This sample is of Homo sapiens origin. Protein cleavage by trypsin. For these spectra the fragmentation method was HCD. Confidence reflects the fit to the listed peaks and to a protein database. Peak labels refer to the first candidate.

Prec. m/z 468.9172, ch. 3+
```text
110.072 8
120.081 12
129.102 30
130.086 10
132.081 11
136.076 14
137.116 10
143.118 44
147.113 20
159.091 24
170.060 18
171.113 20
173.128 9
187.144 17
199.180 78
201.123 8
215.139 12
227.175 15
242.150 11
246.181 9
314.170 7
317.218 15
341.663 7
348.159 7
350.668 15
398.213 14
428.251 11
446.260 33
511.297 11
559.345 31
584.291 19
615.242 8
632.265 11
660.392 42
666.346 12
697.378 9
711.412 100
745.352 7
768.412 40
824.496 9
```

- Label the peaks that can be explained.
  y1 +K: 147.11
y2 +V: 246.18
y3 +A: 317.22
y4 +E: 446.26
y5 +L: 559.35
y6 +T: 660.39
b5: 632.27
b6 +L: 745.35
y1-H2O: 129.10
y1-NH3: 130.09
y4-H2O: 428.25
b5-NH3: 615.24
int. LEA: 314.17
immonium W: 159.09

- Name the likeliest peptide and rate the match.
  WDKN(+0.98)SLTLEAVK
Confidence: near certain, 99%

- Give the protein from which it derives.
  Phosphopentomutase (PGM2, Q96G03), residues 25 to 36.